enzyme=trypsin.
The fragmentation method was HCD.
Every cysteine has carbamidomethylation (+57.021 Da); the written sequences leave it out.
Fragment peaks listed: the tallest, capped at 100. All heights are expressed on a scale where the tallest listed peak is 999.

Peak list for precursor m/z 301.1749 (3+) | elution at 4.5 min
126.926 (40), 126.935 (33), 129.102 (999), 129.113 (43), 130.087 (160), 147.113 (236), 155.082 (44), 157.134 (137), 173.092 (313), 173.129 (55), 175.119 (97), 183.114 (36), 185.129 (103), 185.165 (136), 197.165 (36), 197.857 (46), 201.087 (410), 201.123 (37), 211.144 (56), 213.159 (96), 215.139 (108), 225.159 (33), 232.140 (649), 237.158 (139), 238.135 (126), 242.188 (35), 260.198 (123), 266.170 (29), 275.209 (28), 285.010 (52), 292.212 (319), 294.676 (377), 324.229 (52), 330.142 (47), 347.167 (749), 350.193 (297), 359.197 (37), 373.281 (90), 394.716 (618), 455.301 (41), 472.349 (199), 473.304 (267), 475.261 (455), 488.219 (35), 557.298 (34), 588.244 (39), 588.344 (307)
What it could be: {"IAEIKN[+0.9840]GR": "60%", "LAELKN[+0.9840]GR": "35%"}
The I/L forms fit the peaks equally well.
Ion assignments, taking the likeliest candidate: 129.113 (R immonium), 157.134 (a2), 173.092 (internal AE-CO), 175.119 (y1), 185.129 (b2), 201.087 (internal AE), 232.140 (y2), 238.135 (y4^2), 242.188 (internal IK), 294.676 (y5^2), 330.142 (y3-NH3), 347.167 (y3), 350.193 (y6-H2O^2), 359.197 (y6^2), 394.716 (y7^2), 475.261 (y4), 588.344 (y5)